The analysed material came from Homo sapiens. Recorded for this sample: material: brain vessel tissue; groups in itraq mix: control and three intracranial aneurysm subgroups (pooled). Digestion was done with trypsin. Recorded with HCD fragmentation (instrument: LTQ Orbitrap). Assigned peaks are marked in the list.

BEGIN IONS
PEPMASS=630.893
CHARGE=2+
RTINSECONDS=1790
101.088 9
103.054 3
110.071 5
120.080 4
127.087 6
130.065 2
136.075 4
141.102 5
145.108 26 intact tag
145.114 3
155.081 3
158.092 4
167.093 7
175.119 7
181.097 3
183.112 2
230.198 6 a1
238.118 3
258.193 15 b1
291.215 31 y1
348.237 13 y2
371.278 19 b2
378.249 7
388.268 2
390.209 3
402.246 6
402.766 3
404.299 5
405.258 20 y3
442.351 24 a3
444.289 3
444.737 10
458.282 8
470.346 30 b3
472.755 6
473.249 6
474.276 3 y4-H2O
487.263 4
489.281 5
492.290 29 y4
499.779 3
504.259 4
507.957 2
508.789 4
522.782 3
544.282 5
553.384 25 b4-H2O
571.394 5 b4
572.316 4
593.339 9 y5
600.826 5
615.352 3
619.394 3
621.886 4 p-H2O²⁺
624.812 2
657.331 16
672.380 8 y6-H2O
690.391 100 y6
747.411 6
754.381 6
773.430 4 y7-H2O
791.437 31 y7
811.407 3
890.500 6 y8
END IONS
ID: [iTRAQ4plex]-LLVTPTSGGK[iTRAQ4plex]
Conf.: 0.99
Modifications: an iTRAQ 4-plex tag on the N-terminus and an iTRAQ 4-plex tag on K10
Formula: C51[13C]6H101N13[15N]2O16
Theoretical neutral mass: 1259.7693 Da
Bond coverage: 9 of 9
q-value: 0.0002
Protein match: Collagen alpha-1(XIV) chain (COL14A1, Q05707)
Protein's organism: Homo sapiens
Precursor neutral mass: 1259.771 Da